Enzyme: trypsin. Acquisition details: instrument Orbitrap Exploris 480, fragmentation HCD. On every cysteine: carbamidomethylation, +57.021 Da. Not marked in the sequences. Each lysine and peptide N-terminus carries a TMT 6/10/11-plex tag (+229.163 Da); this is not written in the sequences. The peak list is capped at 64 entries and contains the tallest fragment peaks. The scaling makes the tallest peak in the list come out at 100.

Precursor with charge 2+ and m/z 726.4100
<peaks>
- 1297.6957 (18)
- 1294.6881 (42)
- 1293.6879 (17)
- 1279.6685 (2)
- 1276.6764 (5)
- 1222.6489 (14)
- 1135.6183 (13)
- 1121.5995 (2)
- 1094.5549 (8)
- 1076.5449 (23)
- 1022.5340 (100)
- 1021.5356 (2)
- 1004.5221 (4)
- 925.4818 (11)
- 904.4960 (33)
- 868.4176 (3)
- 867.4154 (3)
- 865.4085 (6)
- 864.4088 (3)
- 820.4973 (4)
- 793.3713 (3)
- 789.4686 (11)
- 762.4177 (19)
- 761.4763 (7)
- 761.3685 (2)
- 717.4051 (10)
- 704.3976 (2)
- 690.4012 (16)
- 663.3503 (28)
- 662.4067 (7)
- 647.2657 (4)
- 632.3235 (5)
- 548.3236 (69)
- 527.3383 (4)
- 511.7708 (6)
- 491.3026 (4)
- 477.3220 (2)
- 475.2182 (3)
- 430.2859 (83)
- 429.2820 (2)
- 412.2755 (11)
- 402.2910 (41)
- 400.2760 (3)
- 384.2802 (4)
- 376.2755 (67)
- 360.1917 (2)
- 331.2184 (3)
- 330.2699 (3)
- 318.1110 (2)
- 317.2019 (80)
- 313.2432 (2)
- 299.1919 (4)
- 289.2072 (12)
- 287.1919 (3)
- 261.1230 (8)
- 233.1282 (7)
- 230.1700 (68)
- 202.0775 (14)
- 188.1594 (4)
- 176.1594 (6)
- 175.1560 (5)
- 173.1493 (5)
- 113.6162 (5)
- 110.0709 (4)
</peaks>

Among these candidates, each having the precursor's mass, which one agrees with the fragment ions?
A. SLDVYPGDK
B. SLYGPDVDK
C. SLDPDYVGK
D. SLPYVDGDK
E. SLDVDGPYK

Selected: D, SLPYVDGDK. Ion matches (b and y): 10 for A, 8 for B, 7 for C, 16 for D and 7 for E.

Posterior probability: 99%
Identified fragments: y7 at 1022.5340; b2 at 430.2859; b1 at 317.2019; y3 at 548.3236; tag ion at 230.1700; y1 at 376.2755; a2 at 402.2910; b6 at 904.4960; y4 at 663.3503; b8 at 1076.5449; y5 at 762.4177; b4 at 690.4012; y8 at 1135.6183; a1 at 289.2072; b5 at 789.4686; b2-H2O at 412.2755; y6 at 925.4818; parent-H2O++ at 717.4051; internal-PY at 261.1230; a4 at 662.4067; a5 at 761.4763; internal-PY-CO at 233.1282; y7++ at 511.7708; y2 at 491.3026; y7-H2O at 1004.5221; b3 at 527.3383; internal-PYVDGD at 647.2657; internal-PYVD at 475.2182; internal-PYV at 360.1917